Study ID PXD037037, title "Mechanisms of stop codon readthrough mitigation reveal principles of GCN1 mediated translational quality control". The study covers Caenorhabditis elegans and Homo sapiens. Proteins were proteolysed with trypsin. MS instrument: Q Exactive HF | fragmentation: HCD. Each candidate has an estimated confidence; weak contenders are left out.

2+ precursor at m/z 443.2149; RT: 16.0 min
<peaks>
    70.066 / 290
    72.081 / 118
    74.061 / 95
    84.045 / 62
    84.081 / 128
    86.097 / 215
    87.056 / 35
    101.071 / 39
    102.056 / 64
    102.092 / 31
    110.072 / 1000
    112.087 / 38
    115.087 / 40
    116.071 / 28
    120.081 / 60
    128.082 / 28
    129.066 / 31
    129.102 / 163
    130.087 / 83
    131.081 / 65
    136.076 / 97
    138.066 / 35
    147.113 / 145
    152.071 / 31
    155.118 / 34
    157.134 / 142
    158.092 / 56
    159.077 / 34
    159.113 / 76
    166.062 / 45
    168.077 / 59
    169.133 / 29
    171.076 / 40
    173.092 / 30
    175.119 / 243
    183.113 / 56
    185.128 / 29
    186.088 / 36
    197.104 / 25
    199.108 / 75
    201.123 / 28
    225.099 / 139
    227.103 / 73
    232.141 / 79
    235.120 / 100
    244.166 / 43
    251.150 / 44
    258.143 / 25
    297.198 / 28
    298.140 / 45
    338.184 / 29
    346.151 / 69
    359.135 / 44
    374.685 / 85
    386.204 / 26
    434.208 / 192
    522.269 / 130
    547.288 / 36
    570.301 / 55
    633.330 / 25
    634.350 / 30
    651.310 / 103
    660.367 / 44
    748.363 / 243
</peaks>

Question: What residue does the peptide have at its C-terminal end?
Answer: R, that is, arginine.

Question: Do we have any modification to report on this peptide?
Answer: No, none to report.

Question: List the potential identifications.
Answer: HPEAFER (0.95)

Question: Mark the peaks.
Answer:
175.119 → y1 +R
522.269 → y4 +AFE
651.310 → y5 +E
748.363 → y6 +P
374.685 → y6 2+
235.120 → b2 +HP
158.092 → y1-NH3
346.151 → b3-H2O
434.208 → parent-H2O 2+
199.108 → internal-PE-CO
227.103 → internal-PE
298.140 → internal-PEA
70.066 → imm. P
84.045 → imm. E-H2O
102.056 → imm. E
110.072 → imm. H
112.087 → imm. R-NH3
120.081 → imm. F